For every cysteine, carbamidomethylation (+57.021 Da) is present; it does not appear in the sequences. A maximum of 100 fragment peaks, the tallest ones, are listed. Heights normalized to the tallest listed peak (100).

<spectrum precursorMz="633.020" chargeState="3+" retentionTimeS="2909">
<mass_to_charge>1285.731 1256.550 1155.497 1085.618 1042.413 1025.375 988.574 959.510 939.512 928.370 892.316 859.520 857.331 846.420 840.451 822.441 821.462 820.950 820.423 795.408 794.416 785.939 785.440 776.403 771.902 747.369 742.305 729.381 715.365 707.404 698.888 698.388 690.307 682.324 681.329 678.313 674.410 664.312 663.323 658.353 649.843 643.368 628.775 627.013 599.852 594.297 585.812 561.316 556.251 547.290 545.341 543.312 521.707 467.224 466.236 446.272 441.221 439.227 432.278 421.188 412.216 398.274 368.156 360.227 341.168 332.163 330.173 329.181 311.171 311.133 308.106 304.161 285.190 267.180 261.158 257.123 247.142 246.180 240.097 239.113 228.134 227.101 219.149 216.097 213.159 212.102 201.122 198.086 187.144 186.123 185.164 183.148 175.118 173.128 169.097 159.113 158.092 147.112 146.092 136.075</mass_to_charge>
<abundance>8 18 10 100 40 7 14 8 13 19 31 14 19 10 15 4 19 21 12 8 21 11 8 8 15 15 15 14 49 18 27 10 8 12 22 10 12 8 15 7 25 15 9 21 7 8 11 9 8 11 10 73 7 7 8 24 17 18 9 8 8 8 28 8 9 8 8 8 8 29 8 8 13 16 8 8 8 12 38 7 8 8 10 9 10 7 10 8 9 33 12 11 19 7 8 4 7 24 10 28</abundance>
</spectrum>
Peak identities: 147.112 y1+ +K, 246.180 y2+ +V, 173.128 y3++ +V, 432.278 y4+ +S, 561.316 y5+ +E, 674.410 y6+ +I, 859.520 y8+ +GK, 988.574 y9+ +E, 1085.618 y10+ +P, 543.312 y10++, 599.852 y11++ +L, 1285.731 y12+ +S, 643.368 y12++, 707.404 y13++ +Q, 785.440 y15++ +GV, 820.950 y16++ +A, 257.123 b2+ +QQ, 698.388 y13-H2O++, 698.888 y13-NH3++, 239.113 b2-H2O+, 240.097 b2-NH3+, 311.133 b3-NH3+, 368.156 b4-NH3+, 466.236 b5-H2O+, 467.224 b5-NH3+, 594.297 b6-H2O+, 681.329 b7-H2O+, 794.416 b8-H2O+, 795.408 b8-NH3+, 627.013 precursor-H2O+++, 198.086 internal-QS-H2O, 201.122 internal-SL, 216.097 internal-QS, 227.101 internal-PE, 228.134 internal-VQ, 311.171 internal-QSL-H2O, 329.181 internal-QSL, 412.216 internal-PEGK, 785.939 y15++ iso1
Likeliest peptide: QQAGVQSLPEGKIESVVK 0.99
Modifications: none; Chemical formula: C82H141N23O28; Theoretical neutral mass: 1896.0316 Da; Share of listed intensity explained: 45%; From protein: Phospholipase A-2-activating protein (100122476, A0A7M7G7F3); Location: 529-546; Species: Nasonia vitripennis; Order not shown by the fragments: G4-V5, G11-K12
Likely also present: GKVLFVTINADDADHER (3+, m/z 633.99): 175.118 y1+, 186.123 b2+, 285.190 b3+, 304.161 y2+, 398.274 b4+, 441.221 y3+, 545.341 b5+, 742.305 y6+, 857.331 y7+, 928.370 y8+, 1042.413 y9+, 1155.497 y10+, 1256.550 y11+

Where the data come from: The sample comes from Nasonia vitripennis. The protease here was trypsin. Acquisition was done on Q Exactive HF.